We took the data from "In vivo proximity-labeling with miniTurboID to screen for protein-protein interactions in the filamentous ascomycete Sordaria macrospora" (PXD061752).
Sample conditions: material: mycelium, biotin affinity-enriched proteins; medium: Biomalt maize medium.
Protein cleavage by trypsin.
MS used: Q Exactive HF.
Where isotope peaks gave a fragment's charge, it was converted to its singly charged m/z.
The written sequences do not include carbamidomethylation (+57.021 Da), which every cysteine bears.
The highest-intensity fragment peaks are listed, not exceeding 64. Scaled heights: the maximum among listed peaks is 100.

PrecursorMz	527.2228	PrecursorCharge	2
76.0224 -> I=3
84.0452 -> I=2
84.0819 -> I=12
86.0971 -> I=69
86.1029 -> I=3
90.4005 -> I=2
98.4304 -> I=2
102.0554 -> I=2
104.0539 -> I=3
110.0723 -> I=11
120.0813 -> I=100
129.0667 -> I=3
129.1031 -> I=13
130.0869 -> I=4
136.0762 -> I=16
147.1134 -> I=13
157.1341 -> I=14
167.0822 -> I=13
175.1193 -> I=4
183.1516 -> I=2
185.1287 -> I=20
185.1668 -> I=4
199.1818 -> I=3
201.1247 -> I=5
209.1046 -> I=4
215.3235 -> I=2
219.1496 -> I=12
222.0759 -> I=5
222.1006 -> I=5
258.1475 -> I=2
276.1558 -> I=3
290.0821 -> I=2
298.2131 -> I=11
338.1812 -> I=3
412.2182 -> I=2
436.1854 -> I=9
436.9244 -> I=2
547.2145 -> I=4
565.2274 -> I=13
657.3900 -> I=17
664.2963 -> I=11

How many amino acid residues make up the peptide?
8 amino acid residues.

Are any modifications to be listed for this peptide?
Yes, cyclisation to pyroglutamate on the N-terminus.

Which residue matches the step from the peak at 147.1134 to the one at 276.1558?
The gap amounts to 129.0424; the matching residue is glutamate (E) at residue mass 129.0426.

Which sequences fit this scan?
(pyro)-QMFVECEK
Confidence: 0.99

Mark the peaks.
immonium F = 120.0813, y1 = 147.1134, y4 = 565.2274, y1-H2O = 129.1031, immonium K-NH3 = 84.0819, y5 = 664.2963, y3 = 436.1854, y1-NH3 = 130.0869, y4-H2O = 547.2145, immonium M = 104.0539, y2 = 276.1558, y2-H2O = 258.1475, a1 = 84.0452, immonium E = 102.0554

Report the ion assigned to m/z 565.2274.
At m/z 565.2274 the ion is y4, which denotes the last 4 residues (ECEK), charge 1+.